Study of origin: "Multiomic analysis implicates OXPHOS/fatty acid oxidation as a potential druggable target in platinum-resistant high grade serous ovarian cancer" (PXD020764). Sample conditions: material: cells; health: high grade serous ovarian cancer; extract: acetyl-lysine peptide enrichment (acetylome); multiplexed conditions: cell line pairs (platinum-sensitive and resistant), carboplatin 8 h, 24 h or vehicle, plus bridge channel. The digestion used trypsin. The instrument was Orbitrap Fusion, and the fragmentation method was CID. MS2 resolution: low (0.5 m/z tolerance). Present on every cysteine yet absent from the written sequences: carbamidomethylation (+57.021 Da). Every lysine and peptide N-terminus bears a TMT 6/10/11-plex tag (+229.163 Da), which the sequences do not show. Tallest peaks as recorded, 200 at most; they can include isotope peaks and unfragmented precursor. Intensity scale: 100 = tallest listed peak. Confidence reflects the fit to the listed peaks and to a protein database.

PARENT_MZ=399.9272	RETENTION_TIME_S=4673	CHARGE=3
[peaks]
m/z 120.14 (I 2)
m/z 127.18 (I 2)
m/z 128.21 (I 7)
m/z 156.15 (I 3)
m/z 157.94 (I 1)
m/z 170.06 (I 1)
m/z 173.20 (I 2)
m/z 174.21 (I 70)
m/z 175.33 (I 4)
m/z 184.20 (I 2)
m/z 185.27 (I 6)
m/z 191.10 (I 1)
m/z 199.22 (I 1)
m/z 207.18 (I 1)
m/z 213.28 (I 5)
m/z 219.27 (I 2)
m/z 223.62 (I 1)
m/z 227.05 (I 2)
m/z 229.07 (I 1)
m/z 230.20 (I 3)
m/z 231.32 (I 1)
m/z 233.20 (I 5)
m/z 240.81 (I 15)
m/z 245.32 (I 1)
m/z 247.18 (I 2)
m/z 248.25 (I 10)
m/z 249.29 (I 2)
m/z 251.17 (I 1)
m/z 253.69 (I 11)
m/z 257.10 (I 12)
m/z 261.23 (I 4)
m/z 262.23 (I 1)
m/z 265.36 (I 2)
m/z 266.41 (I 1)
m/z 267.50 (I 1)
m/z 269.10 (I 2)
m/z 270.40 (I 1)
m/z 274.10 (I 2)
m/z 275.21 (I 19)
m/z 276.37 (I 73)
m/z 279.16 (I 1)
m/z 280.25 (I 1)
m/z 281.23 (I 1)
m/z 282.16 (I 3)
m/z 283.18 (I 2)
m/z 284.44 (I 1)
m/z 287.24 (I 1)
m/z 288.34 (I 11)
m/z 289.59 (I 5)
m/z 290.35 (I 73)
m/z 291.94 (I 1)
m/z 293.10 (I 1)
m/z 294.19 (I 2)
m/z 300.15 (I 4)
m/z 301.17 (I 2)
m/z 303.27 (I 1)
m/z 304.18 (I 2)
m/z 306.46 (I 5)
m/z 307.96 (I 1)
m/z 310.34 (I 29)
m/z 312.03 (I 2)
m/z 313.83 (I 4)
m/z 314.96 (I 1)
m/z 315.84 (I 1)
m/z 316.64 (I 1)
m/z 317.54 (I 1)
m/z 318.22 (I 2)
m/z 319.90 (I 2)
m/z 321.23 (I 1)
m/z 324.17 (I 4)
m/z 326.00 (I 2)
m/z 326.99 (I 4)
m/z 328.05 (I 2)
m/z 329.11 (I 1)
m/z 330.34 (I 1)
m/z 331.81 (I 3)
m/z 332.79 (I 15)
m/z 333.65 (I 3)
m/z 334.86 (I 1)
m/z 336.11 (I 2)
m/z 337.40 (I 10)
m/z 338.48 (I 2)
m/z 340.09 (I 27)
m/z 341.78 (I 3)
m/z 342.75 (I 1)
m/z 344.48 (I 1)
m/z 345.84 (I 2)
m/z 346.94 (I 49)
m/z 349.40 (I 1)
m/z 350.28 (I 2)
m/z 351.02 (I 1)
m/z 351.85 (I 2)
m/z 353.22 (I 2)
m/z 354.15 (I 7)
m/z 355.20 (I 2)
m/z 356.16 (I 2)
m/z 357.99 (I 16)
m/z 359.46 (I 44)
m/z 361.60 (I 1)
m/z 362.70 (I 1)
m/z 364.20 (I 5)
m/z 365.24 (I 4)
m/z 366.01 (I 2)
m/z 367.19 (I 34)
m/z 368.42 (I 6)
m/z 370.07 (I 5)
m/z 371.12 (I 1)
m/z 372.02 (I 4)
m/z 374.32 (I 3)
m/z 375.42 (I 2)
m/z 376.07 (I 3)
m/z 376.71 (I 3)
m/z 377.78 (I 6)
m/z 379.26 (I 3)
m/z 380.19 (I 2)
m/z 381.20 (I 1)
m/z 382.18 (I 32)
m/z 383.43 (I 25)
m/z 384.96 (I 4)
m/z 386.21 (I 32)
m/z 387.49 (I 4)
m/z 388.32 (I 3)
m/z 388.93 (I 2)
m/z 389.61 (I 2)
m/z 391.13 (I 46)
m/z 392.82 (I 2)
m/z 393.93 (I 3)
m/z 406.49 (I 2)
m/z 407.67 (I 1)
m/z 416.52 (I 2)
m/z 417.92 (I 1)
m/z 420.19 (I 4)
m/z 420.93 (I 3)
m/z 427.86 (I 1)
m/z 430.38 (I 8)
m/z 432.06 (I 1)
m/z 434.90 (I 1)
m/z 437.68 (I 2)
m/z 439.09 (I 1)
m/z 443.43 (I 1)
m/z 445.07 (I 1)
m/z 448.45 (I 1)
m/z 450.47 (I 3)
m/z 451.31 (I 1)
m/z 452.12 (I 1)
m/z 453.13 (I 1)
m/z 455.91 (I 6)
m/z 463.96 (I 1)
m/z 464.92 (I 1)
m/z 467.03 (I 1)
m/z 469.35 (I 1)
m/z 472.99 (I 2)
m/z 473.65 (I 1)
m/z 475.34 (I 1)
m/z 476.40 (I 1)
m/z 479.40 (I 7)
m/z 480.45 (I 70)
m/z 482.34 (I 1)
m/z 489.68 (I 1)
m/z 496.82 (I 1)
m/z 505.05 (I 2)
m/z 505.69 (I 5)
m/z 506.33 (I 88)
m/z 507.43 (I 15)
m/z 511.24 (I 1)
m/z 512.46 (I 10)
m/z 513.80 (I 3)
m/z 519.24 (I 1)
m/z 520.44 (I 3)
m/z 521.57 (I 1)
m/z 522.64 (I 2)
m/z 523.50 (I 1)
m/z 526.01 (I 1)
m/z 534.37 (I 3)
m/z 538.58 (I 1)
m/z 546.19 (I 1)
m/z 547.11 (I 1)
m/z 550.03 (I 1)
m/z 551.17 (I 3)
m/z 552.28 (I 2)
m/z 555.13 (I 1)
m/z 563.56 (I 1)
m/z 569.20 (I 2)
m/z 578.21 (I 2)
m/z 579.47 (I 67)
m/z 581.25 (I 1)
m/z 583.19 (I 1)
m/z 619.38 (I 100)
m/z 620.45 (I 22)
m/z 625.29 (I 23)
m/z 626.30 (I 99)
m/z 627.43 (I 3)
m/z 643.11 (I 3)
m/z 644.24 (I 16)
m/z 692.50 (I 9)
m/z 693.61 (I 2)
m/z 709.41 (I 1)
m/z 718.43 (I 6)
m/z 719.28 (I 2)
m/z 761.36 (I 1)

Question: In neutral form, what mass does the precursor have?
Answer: Applying (m/z − 1.00728) × 3 yields 1196.760 Da.

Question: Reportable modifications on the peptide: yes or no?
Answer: The answer is no.

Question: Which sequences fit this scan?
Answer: {"HIVIFALR": 0.99}

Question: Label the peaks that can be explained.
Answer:
* 288.34 = y2
* 359.46 = y3
* 506.33 = y4
* 253.69 = y4(2+)
* 619.38 = y5
* 310.34 = y5(2+)
* 718.43 = y6
* 367.19 = b1
* 480.45 = b2
* 240.81 = b2(2+)
* 579.47 = b3
* 290.35 = b3(2+)
* 692.50 = b4
* 346.94 = b4(2+)
* 512.46 = b7(2+)
* 120.14 = immonium F
* 507.43 = y4 iso1
* 620.45 = y5 iso1
* 693.61 = b4 iso1
* 719.28 = y6 iso1

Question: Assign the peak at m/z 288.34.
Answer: The peak at m/z 288.34 is assigned to y2, which represents the last 2 residues (LR), charge 1+.

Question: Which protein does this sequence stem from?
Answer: Histone-lysine N-methyltransferase 2B (KMT2B, Q9UMN6), residues 2671 to 2678.